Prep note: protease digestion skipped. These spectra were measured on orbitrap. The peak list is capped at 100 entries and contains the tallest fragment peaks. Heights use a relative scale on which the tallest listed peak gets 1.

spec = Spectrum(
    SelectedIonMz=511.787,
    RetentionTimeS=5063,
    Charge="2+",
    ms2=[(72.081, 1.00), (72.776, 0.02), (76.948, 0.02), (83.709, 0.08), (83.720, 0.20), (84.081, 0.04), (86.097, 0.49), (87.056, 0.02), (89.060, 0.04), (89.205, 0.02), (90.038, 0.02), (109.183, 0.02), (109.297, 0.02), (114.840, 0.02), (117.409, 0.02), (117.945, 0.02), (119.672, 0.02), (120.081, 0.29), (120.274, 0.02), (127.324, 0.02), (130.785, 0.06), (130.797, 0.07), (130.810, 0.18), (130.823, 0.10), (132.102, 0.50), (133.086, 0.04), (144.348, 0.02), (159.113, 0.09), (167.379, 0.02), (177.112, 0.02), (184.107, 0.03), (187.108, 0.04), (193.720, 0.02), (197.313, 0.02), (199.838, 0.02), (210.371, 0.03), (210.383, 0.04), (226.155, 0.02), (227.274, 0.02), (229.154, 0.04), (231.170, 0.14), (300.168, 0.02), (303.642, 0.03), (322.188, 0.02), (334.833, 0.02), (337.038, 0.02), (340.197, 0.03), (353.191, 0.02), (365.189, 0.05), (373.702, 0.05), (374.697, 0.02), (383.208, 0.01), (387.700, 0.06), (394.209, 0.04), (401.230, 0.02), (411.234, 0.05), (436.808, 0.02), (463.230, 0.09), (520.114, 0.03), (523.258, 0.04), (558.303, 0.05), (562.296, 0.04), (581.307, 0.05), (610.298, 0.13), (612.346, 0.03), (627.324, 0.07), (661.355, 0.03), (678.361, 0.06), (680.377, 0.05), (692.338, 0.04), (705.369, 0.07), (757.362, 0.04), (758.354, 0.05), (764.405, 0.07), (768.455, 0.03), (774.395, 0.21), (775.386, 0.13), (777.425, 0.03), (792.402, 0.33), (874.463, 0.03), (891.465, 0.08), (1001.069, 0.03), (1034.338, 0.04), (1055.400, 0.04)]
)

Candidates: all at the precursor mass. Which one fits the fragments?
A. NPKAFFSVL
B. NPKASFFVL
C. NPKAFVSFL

A

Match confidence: almost certain
Peak annotations: y1 +L = 132.102, y2 +V = 231.170, y5 +FFS = 612.346, b3 +NPK = 340.197, b4 +A = 411.234, b5 +F = 558.303, b6 +F = 705.369, b6(2+) = 353.191, b7 +S = 792.402, b8 +V = 891.465, b3-H2O = 322.188, b4-NH3 = 394.209, b7-H2O = 774.395, b7-NH3 = 775.386, b7-H2O(2+) = 387.700, a1 = 87.056, a2 = 184.107, a7 = 764.405, SV-CO internal = 159.113, SV internal = 187.108, PK internal = 226.155, PKAFFS internal = 678.361, immonium V = 72.081, immonium K-NH3 = 84.081, immonium L/I = 86.097, immonium F = 120.081